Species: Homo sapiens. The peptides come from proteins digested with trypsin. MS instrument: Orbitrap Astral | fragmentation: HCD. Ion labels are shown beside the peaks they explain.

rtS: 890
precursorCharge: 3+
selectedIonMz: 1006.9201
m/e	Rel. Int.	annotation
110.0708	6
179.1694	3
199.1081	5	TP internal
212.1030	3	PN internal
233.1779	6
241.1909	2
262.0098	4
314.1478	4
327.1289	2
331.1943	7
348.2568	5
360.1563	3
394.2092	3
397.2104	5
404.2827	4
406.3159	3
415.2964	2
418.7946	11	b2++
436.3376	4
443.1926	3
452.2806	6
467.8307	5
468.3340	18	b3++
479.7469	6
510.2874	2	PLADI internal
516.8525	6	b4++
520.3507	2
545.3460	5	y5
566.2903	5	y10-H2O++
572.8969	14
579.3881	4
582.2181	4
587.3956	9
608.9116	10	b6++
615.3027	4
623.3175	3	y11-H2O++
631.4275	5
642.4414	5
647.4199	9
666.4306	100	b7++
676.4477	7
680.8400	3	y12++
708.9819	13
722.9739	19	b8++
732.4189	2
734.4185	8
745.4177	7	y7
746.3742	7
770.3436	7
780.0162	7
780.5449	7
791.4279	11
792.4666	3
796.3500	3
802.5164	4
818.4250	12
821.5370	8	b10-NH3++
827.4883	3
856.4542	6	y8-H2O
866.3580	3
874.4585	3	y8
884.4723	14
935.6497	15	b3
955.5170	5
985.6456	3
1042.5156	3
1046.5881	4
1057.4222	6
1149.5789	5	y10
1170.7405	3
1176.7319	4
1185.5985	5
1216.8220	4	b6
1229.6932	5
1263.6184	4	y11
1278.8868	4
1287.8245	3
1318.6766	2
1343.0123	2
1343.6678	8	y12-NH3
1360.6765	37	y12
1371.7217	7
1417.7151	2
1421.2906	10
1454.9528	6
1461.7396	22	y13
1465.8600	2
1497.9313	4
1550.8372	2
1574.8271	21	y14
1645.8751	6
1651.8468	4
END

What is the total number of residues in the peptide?
Residue count: 22.

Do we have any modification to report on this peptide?
Yes, record a TMTpro tag on the N-terminus and a TMTpro tag on K1.

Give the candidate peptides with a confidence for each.
(tmtpro)-K(tmtpro)VVPLADIITPNQFEAELLSGR
Confidence: secure

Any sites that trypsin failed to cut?
n = 1; after K1.